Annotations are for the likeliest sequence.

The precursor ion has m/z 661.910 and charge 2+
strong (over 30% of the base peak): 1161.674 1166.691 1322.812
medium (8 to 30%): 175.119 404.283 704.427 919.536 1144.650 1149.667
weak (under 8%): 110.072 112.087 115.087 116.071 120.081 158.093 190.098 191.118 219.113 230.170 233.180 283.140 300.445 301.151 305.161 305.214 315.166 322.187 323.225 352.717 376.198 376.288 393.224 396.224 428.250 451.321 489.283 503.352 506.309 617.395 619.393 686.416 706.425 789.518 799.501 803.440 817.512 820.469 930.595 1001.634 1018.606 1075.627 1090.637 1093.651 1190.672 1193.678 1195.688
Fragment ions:
- precursor, 1322.812
- y1, 175.119
- b4, 704.427
- b1, 404.283
- y8, 919.536
- b4-H2O, 686.416
- b5, 817.512
- y2-NH3, 305.161
- F immonium, 120.081
- b6, 930.595
- a1, 376.288
- y1-NH3, 158.093
- y7, 820.469
- b2, 503.352
- b5-H2O, 799.501
- b3, 617.395
- whole tag, 305.214
- y3, 393.224
- y3-NH3, 376.198
- y7-NH3, 803.440
- y6, 706.425
- y2, 322.187
- b7, 1001.634
- y4, 506.309
- y5, 619.393
- a5, 789.518
- R-NH3 immonium, 112.087
- internal-NSI, 315.166
- internal-VNS, 301.151
- internal-VNS-H2O, 283.140
- y4-NH3, 489.283
- internal-NSIL, 428.250
Sequence: [+304.2071]-VVNSILAFR [99%]
Mods: a TMTpro tag on the N-terminus | Matched intensity: 42% | Bond coverage: 8 of 8 | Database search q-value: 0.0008 | Species: Homo sapiens | Measured neutral mass: 1321.805 Da

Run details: The biological material was derived from Homo sapiens. The digesting enzyme was trypsin. Tandem mass spectra were obtained on Q Exactive HF-X. Charge deconvolution was applied to those fragments whose charge was readable.